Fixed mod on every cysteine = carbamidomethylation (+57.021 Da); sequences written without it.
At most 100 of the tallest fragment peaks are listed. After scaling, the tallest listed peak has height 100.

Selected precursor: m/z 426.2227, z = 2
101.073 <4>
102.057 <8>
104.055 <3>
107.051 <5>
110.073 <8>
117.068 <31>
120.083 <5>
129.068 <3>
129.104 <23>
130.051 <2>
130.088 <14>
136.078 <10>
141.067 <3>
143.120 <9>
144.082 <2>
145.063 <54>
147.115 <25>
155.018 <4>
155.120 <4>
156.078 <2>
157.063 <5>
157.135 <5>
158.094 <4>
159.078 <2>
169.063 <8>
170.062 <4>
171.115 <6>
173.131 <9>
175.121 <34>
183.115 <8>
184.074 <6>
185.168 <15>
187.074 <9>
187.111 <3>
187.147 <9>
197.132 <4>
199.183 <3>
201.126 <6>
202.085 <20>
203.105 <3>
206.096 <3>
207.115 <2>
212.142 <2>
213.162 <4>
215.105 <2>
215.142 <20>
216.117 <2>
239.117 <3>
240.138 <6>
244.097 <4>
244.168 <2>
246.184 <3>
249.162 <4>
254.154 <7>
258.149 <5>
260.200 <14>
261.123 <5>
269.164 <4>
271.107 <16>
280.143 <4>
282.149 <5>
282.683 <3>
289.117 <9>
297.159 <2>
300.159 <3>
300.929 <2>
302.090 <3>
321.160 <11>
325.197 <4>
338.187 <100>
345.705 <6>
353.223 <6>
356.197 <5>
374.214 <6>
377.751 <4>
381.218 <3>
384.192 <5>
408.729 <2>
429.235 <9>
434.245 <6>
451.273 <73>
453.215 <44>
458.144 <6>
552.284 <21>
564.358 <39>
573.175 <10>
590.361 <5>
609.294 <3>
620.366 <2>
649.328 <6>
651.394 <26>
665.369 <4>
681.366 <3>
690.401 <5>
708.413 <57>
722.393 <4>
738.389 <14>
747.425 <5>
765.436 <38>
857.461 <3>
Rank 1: EGLVDYR
Confidence: 0.99
Other contenders: none
Chemical formula: C37H58N10O13
Error: +14.5 ppm
Matched intensity: 25%
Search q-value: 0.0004
Observed mass: 850.431 Da
Stretches of unproven order: none
Identified fragments:
- y1+, 175.121
- y2+, 338.187
- y3+, 453.215
- y4+, 552.284
- y5+, 665.369
- y6+, 722.393
- b2+, 187.074
- b3+, 300.159
- y1-NH3+, 158.094
- y2-NH3+, 321.160
- b2-H2O+, 169.063
- b3-H2O+, 282.149
- b4-H2O+, 381.218
- a1+, 102.057
- a2+, 159.078
- Y immonium, 136.078

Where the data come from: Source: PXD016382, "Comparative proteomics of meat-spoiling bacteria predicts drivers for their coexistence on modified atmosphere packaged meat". Five meat-spoiling bacteria (Brochothrix thermosphacta and four lactic acid bacteria of the genera Carnobacterium and Leuconostoc) were grown in a meat simulation medium under constant aeration with air, 100% N2, 30% CO2/70% O2 or 30% CO2/70% N2. The study asks how oxygen and carbon dioxide reshape each species' proteome, using label-free quantitative proteomics of exponential-phase cells from triplicate cultures. Sample details: material: bacterial cells; medium: meat simulation medium; time: exponential growth phase. Protein cleavage by trypsin. These are HCD spectra acquired on Q Exactive HF-X.